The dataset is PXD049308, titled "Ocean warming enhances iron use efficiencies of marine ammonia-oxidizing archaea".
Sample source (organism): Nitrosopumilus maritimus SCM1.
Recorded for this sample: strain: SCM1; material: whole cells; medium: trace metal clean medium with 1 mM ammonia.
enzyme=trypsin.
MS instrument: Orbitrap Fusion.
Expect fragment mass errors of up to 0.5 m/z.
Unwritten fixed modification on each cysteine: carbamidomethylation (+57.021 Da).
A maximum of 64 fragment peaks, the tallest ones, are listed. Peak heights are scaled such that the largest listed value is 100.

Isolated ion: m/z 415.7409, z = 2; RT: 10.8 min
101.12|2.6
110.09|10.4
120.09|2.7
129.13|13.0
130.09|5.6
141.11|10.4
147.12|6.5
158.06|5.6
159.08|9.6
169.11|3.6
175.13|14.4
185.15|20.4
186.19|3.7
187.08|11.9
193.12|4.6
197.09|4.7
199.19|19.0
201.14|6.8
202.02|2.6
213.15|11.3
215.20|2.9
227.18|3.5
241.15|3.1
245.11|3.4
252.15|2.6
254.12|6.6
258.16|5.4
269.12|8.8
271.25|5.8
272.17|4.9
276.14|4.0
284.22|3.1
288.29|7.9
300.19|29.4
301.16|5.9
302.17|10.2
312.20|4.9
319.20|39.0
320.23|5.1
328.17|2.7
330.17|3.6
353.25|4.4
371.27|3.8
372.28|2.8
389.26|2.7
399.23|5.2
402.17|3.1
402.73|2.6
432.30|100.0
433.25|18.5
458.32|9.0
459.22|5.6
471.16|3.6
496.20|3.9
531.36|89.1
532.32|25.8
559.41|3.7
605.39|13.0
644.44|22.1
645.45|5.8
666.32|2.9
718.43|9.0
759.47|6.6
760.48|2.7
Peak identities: y1 +R (175.13), y3 +GS (319.20), y4 +I (432.30), y5 +V (531.36), y6 +I (644.44), y7 +D (759.47), b2 +AD (187.08), b3 +I (300.19), b4 +V (399.23), y2-NH3 (245.11), y3-NH3 (302.17), b2-H2O (169.11), a2 (159.08), y4 isotope (433.25), y5 isotope (532.32), y6 isotope (645.45), y7 isotope (760.48)
Plausible peptides: {"ADIVIGSR": "confident"}
Mods: none; Monoisotopic mass: 829.4658 Da; Mass error: +1.8 ppm; Matched intensity: 59%; From protein: Glycosyl transferase family 2 (Nmar_0165, A9A1U0); Residues: 120-127; Organism: Nitrosopumilus maritimus; Order not fixed by the main ion series: G6-S7